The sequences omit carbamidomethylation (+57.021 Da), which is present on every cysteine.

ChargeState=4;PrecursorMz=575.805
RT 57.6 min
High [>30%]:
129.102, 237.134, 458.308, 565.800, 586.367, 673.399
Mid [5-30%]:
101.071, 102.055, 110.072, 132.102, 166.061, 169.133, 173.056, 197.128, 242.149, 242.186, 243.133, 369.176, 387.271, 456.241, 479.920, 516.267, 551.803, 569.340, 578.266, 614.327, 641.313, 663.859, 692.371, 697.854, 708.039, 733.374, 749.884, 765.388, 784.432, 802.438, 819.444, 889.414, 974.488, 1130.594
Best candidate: KLPNQTHPDVPVGDESQARVL
Assignment confidence: secure
Other candidates: nothing close
Molecular formula: C99H162N30O33
Monoisotopic mass: 2299.1921 Da
Intensity explained: 70%
Cleavages seen: 13 of 20
Protein match: Serine--tRNA ligase, mitochondrial (SARS2, Q9NP81)
Taxon: Homo sapiens
Stretches of unproven order: K1-L2, P3-H7, P8-D9, R19-V20
What each peak is: 101.071: imm Q | 102.055: imm E | 110.072: imm H | 132.102: y1 | 169.133: internal VP-CO | 173.056: internal GD | 197.128: internal VP | 242.186: b2 | 369.176: internal PVGD | 387.271: y3 | 458.308: y4 | 516.267: b9^2 | 565.800: b10^2 | 569.340: y5-NH3 | 578.266: internal PNQTH | 586.367: y5 | 614.327: b11^2 | 663.859: b12^2 | 673.399: y6 | 692.371: b13^2 | 749.884: b14^2 | 784.432: y7-H2O | 802.438: y7 | 819.444: b7 | 974.488: y9 | 1130.594: b10

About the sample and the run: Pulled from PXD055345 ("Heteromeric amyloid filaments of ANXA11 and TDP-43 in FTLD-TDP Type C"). Origin (species): Homo sapiens. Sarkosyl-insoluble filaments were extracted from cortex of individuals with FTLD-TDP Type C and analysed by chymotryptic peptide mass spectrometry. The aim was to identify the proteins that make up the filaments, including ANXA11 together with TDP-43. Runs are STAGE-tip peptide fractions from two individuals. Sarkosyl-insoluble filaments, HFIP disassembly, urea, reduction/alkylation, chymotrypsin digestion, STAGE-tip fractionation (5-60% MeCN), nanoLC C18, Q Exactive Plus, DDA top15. Sample details: material: prefrontal cortex, sarkosyl-insoluble filament extract; clinical group: FTLD-TDP type C; extract: sarkosyl-insoluble, chymotrypsin digest; fraction: 2. Protease for the digest: chymotrypsin. Acquisition: HCD on Q Exactive Plus.